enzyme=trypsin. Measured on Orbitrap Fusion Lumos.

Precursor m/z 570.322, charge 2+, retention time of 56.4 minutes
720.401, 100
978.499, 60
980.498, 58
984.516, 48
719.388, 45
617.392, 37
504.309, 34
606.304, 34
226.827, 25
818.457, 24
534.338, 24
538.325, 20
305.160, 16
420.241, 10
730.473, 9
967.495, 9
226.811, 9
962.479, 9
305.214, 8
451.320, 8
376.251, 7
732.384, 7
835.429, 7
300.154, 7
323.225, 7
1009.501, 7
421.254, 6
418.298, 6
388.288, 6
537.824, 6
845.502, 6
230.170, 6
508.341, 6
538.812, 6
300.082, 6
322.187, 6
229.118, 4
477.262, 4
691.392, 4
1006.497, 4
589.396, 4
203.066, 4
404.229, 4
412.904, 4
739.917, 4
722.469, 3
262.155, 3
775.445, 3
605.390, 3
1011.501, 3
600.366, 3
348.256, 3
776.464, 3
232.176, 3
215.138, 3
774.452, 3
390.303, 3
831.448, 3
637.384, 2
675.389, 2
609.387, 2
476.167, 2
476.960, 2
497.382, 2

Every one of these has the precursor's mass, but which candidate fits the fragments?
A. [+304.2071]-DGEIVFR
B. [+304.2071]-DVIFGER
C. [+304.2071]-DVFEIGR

Option: A; peptide: [+304.2071]-DGEIVFR. Matched b and y ion counts: 9 for A, 2 for B and 2 for C.

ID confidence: 0.98
Ions assigned: 322.187 y2, 421.254 y3, 534.338 y4, 720.401 y6, 420.241 b1, 477.262 b2, 606.304 b3, 719.388 b4, 818.457 b5, 305.160 y2-NH3, 404.229 y3-NH3, 691.392 a4, 300.154 internal GEI, 305.214 tag ion